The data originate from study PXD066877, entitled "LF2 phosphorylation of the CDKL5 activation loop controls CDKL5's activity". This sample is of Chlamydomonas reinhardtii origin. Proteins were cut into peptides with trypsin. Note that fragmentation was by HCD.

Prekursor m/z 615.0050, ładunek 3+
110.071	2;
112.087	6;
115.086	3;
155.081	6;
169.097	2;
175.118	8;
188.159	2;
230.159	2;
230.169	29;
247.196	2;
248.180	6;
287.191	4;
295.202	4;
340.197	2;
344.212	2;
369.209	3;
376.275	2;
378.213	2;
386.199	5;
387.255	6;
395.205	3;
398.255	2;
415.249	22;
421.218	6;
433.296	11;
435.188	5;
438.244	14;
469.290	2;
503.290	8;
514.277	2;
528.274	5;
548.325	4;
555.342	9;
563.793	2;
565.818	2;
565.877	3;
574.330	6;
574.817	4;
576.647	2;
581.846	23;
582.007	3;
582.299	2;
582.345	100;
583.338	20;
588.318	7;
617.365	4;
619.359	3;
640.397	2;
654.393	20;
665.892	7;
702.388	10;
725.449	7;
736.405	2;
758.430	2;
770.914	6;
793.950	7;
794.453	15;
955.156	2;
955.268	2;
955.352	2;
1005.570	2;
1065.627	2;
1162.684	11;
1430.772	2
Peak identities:
112.09 → immonium R-NH3
155.08 → PG internal
169.10 → AP internal
175.12 → y1
230.17 → intact tag
287.19 → b1
344.21 → b2
387.26 → a3
398.26 → y5-H3PO4 2+
415.25 → b3
438.24 → y4-H3PO4
469.29 → y7-H3PO4 2+
555.34 → a5
581.85 → y10-H3PO4 2+
582.35 → precursor-H3PO4 3+
583.34 → b5
617.37 → y11-H3PO4 2+
654.39 → b11 2+
665.89 → y12-H3PO4 2+
725.45 → PGAAAK(+229.16) internal
1065.63 → y9-H3PO4
1162.68 → y10-H3PO4
Call: (+229.16)-GGAPAPGAAAK(+229.16)PPS(+79.97)R
Estimated confidence: 0.99
Modifications: a TMT 6/10/11-plex tag on the N-terminus, a TMT 6/10/11-plex tag on K11 and phosphorylation on S14
Calculated mass: 1841.9919 Da
Precursor mass error: +0.7 ppm
Bond coverage: 6 of 14
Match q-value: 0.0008
Neutral mass: 1841.993 Da
Order taken from the database: P4-A5, P6-K11, P12-S14